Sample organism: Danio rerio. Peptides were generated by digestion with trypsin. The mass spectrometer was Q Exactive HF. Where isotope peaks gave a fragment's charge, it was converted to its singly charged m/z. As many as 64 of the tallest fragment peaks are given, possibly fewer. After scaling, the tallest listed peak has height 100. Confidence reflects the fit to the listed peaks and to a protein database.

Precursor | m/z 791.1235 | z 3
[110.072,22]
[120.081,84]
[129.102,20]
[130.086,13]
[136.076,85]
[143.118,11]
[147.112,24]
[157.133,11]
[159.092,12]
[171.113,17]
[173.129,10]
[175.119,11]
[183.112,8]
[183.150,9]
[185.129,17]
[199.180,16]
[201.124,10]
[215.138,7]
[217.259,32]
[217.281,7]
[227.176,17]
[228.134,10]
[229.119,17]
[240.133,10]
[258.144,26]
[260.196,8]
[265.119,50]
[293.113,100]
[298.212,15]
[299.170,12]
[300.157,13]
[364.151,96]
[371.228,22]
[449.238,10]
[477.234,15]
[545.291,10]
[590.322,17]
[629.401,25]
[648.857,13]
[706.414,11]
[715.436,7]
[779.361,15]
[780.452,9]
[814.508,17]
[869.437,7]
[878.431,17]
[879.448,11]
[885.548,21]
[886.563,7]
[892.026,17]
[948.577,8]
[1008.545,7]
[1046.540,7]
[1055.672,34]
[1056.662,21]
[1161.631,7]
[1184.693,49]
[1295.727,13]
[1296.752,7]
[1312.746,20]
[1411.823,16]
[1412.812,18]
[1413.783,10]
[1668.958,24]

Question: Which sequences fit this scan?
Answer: YEALLLSGIVQEGLAK[+57.0215]AGIQIK [90%]

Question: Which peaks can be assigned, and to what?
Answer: y1-H2O at 129.102, y1-NH3 at 130.086, imm. Y at 136.076, internal GI-CO at 143.118, y1 at 147.112, internal AL-CO at 157.133, internal GI at 171.113, internal LS-CO at 173.129, internal LS-H2O at 183.112, internal AL at 185.129, internal LL-CO at 199.180, internal LS at 201.124, internal LL at 227.176, internal VQ at 228.134, internal LSG-H2O at 240.133, internal LSG at 258.144, y2 at 260.196, a2 at 265.119, b2 at 293.113, internal ALL at 298.212, internal GIQ at 299.170, internal EGL at 300.157, b3 at 364.151, y3-NH3 at 371.228, a4 at 449.238, b4 at 477.234, b5 at 590.322, y6 at 629.401, y13++ at 706.414, y7 at 814.508, y8 at 885.548, y11 at 1184.693, y12-NH3 at 1295.727, y12 at 1312.746, y13 at 1411.823, y16 at 1668.958